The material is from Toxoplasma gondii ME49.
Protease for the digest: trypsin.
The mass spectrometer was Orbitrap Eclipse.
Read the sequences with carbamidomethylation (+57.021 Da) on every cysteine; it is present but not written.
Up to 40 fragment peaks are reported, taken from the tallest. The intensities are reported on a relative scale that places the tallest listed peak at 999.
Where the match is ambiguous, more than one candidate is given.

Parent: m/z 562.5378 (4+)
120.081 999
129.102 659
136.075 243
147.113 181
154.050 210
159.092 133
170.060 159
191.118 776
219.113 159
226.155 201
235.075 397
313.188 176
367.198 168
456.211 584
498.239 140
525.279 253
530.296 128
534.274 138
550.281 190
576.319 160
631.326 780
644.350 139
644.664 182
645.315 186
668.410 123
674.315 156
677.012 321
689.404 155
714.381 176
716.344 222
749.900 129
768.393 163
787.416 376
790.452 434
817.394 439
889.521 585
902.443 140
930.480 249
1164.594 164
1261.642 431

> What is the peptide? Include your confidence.
AFPKDDPSKPPHLTAFMGYK
P(correct): 0.99

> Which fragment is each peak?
[(147.113, "y1"), (367.198, "y3"), (498.239, "y4"), (645.315, "y5"), (716.344, "y6"), (817.394, "y7"), (930.480, "y8"), (534.274, "y9²⁺"), (1164.594, "y10"), (1261.642, "y11"), (631.326, "y11²⁺"), (787.416, "y14²⁺"), (525.279, "y14³⁺"), (902.443, "y16²⁺"), (644.664, "y17³⁺"), (677.012, "y18³⁺"), (219.113, "b2"), (674.315, "b6"), (129.102, "y1-H2O"), (191.118, "a2"), (226.155, "internal-PK"), (313.188, "internal-PSK"), (456.211, "internal-PKDD"), (644.350, "internal-PSKPPH"), (120.081, "imm F"), (136.075, "imm Y")]

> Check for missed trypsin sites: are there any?
Missed after K4; count 1.

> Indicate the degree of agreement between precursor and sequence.
A theoretical m/z of 562.5371 puts the error at +1.2 ppm.